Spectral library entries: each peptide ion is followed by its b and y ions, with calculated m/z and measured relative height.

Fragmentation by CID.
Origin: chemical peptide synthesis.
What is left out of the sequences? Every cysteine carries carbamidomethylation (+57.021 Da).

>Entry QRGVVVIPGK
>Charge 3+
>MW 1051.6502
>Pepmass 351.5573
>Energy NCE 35
(143.087, 0.02) = b2 2+
(147.113, 0.07) = y1
(151.097, 0.01) = y3 2+
(204.134, 0.03) = y2
(207.639, 0.01) = y4 2+
(221.132, 0.02) = b4 2+
(257.173, 0.09) = y5 2+
(270.666, 0.11) = b5 2+
(285.167, 0.02) = b2
(301.187, 0.19) = y3
(306.708, 0.08) = y6 2+
(320.200, 0.15) = b6 2+
(342.188, 1.00) = b3
(356.242, 0.01) = y7 2+
(376.742, 0.10) = b7 2+
(414.271, 0.14) = y4
(425.269, 0.02) = b8 2+
(441.257, 0.09) = b4
(453.780, 0.07) = b9 2+
(462.803, 0.09) = y9 2+
(513.340, 0.10) = y5
(540.325, 0.07) = b5
(612.408, 0.01) = y6
(639.394, 0.04) = b6
(711.476, 0.01) = y7
(752.478, 0.01) = b7

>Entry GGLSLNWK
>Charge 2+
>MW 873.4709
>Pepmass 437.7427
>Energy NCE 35
(147.113, 0.03) = y1
(228.134, 0.18) = b3
(315.166, 0.18) = b4
(324.179, 0.01) = y5 2+
(333.192, 0.10) = y2
(380.721, 0.55) = y6 2+
(409.232, 0.03) = y7 2+
(447.235, 0.26) = y3
(542.293, 0.04) = b6
(560.319, 0.40) = y4
(647.351, 1.00) = y5
(728.373, 0.03) = b7
(760.435, 0.04) = y6
(817.457, 0.01) = y7

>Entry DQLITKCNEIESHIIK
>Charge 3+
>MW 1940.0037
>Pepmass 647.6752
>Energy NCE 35
(187.144, 0.01) = y3 2+
(244.093, 0.19) = b2
(260.197, 0.02) = y2
(299.190, 0.01) = y5 2+
(350.205, 0.01) = b6 2+
(357.177, 0.16) = b3
(363.711, 0.01) = y6 2+
(373.281, 0.01) = y3
(420.253, 0.03) = y7 2+
(430.221, 0.01) = b7 2+
(470.261, 0.05) = b4
(484.774, 0.01) = y8 2+
(487.242, 0.01) = b8 2+
(510.340, 0.02) = y4
(541.796, 0.01) = y9 2+
(551.763, 0.10) = b9 2+
(571.309, 0.02) = b5
(597.372, 0.10) = y5
(608.306, 0.02) = b10 2+
(621.811, 0.08) = y10 2+
(685.858, 0.05) = y11 2+
(699.404, 0.01) = b6
(716.343, 0.01) = b12 2+
(726.414, 0.28) = y6
(736.382, 0.58) = y12 2+
(784.872, 0.06) = b13 2+
(792.924, 0.74) = y13 2+
(839.499, 0.14) = y7
(841.414, 0.14) = b14 2+
(849.466, 1.00) = y14 2+
(859.434, 0.03) = b7
(897.956, 0.17) = b15 2+
(913.496, 0.01) = y15 2+
(968.541, 0.02) = y8
(973.477, 0.01) = b8
(1082.584, 0.01) = y9
(1102.520, 0.08) = b9
(1215.604, 0.01) = b10
(1242.615, 0.02) = y10
(1344.646, 0.01) = b11
(1370.710, 0.01) = y11
(1431.678, 0.01) = b12
(1471.757, 0.01) = y12

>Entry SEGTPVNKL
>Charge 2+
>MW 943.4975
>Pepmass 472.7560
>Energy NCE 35
(132.102, 0.01) = y1
(217.082, 0.39) = b2
(237.158, 0.01) = y4 2+
(260.197, 0.06) = y2
(274.103, 0.06) = b3
(285.684, 0.05) = y5 2+
(336.208, 0.01) = y6 2+
(364.719, 0.06) = y7 2+
(374.240, 0.12) = y3
(375.151, 0.54) = b4
(407.209, 0.07) = b8 2+
(429.240, 0.02) = y8 2+
(570.361, 1.00) = y5
(571.272, 0.34) = b6
(671.409, 0.06) = y6
(685.315, 0.05) = b7
(728.430, 0.80) = y7
(813.410, 0.08) = b8
(857.473, 0.01) = y8

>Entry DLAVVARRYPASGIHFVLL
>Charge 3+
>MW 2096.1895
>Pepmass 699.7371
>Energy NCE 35
(229.118, 0.01) = b2
(245.186, 0.05) = y2
(300.155, 0.01) = b3
(344.254, 0.01) = y3
(363.219, 0.01) = b7 2+
(371.237, 0.01) = y6 2+
(399.224, 0.01) = b4
(441.269, 0.01) = b8 2+
(443.263, 0.01) = y8 2+
(478.782, 0.01) = y9 2+
(491.323, 0.02) = y4
(498.292, 0.02) = b5
(522.801, 0.02) = b9 2+
(527.308, 0.08) = y10 2+
(569.329, 0.03) = b6
(628.382, 0.03) = y5
(650.362, 0.05) = b12 2+
(678.873, 0.04) = b13 2+
(686.890, 0.01) = y12 2+
(725.430, 0.01) = b7
(735.415, 0.37) = b14 2+
(741.466, 0.01) = y6
(798.487, 0.01) = y7
(800.460, 0.03) = y14 2+
(803.944, 1.00) = b15 2+
(849.994, 0.02) = y15 2+
(877.478, 0.43) = b16 2+
(881.532, 0.01) = b8
(885.519, 0.02) = y8
(899.528, 0.03) = y16 2+
(927.013, 0.89) = b17 2+
(935.047, 0.05) = y17 2+
(956.556, 0.01) = y9
(983.555, 0.13) = b18 2+
(991.589, 0.01) = y18 2+
(1044.595, 0.01) = b9
(1053.609, 0.01) = y10
(1141.648, 0.01) = b10
(1212.685, 0.01) = b11
(1216.672, 0.01) = y11
(1299.717, 0.01) = b12
(1356.738, 0.01) = b13
(1372.774, 0.01) = y12
(1469.822, 0.01) = b14

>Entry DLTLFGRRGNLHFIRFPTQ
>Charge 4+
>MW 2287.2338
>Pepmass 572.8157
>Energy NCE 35
(229.118, 0.06) = b2
(248.124, 0.02) = y2
(320.519, 0.01) = b8 3+
(324.677, 0.01) = y5 2+
(330.166, 0.03) = b3
(339.526, 0.02) = b9 3+
(345.177, 0.04) = y3
(349.191, 0.01) = y8 3+
(377.540, 0.01) = b10 3+
(381.219, 0.03) = y6 2+
(402.224, 0.01) = b7 2+
(415.235, 0.03) = b11 3+
(443.250, 0.04) = b4
(443.907, 0.05) = y11 3+
(454.753, 0.14) = y7 2+
(480.275, 0.07) = b8 2+
(492.245, 0.07) = y4
(495.941, 0.04) = y12 3+
(508.785, 0.08) = b9 2+
(523.283, 0.10) = y8 2+
(547.639, 0.12) = b14 3+
(547.974, 0.12) = y13 3+
(579.825, 0.02) = y9 2+
(590.318, 0.04) = b5
(622.349, 0.36) = b11 2+
(636.846, 0.06) = y10 2+
(647.340, 0.02) = b6
(648.346, 0.52) = y5
(648.695, 0.52) = b16 3+
(653.699, 0.13) = y16 3+
(665.357, 0.05) = y11 2+
(690.878, 1.00) = b12 2+
(725.076, 0.04) = y18 3+
(743.407, 0.08) = y12 2+
(761.430, 0.35) = y6
(764.413, 0.20) = b13 2+
(803.441, 0.02) = b7
(820.955, 0.02) = b14 2+
(821.458, 0.02) = y13 2+
(908.499, 0.23) = y7
(923.503, 0.01) = y15 2+
(959.542, 0.01) = b8
(972.539, 0.01) = b16 2+
(1016.564, 0.02) = b9
(1030.569, 0.04) = y17 2+
(1045.558, 0.01) = y8
(1071.590, 0.01) = b18 2+
(1130.607, 0.01) = b10
(1158.642, 0.01) = y9
(1243.691, 0.01) = b11
(1329.706, 0.01) = y11

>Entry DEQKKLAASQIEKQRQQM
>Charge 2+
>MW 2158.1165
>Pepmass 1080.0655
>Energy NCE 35
(373.135, 0.09) = b3
(406.175, 0.03) = y3
(486.261, 0.02) = b9 2+
(501.230, 0.06) = b4
(550.291, 0.01) = b10 2+
(562.277, 0.38) = y4
(629.325, 0.21) = b5
(638.327, 0.02) = y10 2+
(671.354, 0.02) = b12 2+
(690.335, 0.46) = y5
(709.364, 0.05) = y12 2+
(735.402, 0.01) = b13 2+
(742.409, 0.34) = b6
(765.906, 0.02) = y13 2+
(799.431, 0.03) = b14 2+
(813.446, 0.36) = b7
(818.430, 1.00) = y6
(829.954, 0.10) = y14 2+
(884.484, 0.45) = b8
(894.001, 0.08) = y15 2+
(947.473, 0.65) = y7
(958.031, 0.18) = y16 2+
(971.516, 0.14) = b9
(1005.540, 0.34) = b17 2+
(1060.557, 0.29) = y8

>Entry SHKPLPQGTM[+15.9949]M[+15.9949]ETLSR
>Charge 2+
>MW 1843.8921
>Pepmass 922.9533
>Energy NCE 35
(353.193, 0.22) = b3
(375.235, 0.02) = y3
(423.235, 0.03) = b8 2+
(450.246, 0.05) = b4
(473.759, 0.02) = b9 2+
(476.283, 0.06) = y4
(563.330, 0.26) = b5
(593.266, 0.06) = y10 2+
(605.325, 0.04) = y5
(641.792, 0.02) = y11 2+
(660.383, 0.02) = b6
(698.334, 0.02) = y12 2+
(746.860, 0.18) = y13 2+
(788.441, 0.11) = b7
(792.381, 0.04) = b14 2+
(810.908, 0.55) = y14 2+
(845.463, 0.01) = b8
(879.437, 0.34) = y15 2+
(946.510, 0.03) = b9
(1057.465, 0.07) = y9
(1282.577, 0.54) = y11
(1369.624, 0.03) = b12
(1395.661, 0.02) = y12
(1492.713, 1.00) = y13
(1583.756, 0.05) = b14
(1620.808, 0.10) = y14